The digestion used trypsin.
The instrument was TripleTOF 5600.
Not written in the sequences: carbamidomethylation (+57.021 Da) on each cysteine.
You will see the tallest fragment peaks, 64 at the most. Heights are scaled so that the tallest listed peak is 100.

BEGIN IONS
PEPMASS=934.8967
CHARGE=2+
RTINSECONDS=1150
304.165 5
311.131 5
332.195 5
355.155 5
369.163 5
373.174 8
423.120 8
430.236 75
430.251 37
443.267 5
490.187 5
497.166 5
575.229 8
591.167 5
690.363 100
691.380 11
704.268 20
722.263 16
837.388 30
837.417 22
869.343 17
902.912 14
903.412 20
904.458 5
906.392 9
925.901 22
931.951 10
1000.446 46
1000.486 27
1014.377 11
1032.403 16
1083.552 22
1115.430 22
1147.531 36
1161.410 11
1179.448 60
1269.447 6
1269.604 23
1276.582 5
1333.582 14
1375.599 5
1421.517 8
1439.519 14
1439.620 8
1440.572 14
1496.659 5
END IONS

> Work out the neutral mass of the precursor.
A neutral mass of 1867.779 Da follows from (m/z − 1.00728) × 2.

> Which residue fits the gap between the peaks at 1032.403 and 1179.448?
Measured gap 147.045 versus residue mass 147.035: a match to methionine (M) with oxidation.

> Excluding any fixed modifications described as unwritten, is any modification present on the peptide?
Yes. Modification(s): dioxidation on M5 and oxidation on M10.

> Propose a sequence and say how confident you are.
LGSDM(diox)GEFYM(ox)PYPGTR
Chance of being right: 90%
Also possible: -

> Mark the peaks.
{"b4-H2O": 355.16, "b4": 373.17, "int(GSDM(diox))": 423.12, "y4": 430.24, "int(M(diox)GEF)": 497.17, "b6-H2O": 575.23, "y6": 690.36, "b7-H2O": 704.27, "b7": 722.26, "y7": 837.39, "b8": 869.34, "precursor-CH4SO^2": 902.91, "precursor-CH4SO^2+i": 903.41, "precursor-H2O^2": 925.90, "y8": 1000.45, "b9-H2O": 1014.38, "b9": 1032.40, "b10-CH4SO": 1115.43, "y9": 1147.53, "b10-H2O": 1161.41, "b10": 1179.45, "y11-CH4SO": 1269.60, "y10": 1276.58, "y11": 1333.58, "b12-H2O": 1421.52, "b12": 1439.52, "y12": 1496.66}

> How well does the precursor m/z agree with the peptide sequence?
Theoretical m/z 934.8951; mass error +1.7 ppm.

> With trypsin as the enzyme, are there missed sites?
None were missed.

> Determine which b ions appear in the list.
b4, b7, b8, b9, b10 and b12.

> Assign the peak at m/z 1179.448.
The identity of the m/z 1179.448 peak is b10: the first 10 residues (LGSDMGEFYM), charge 1+.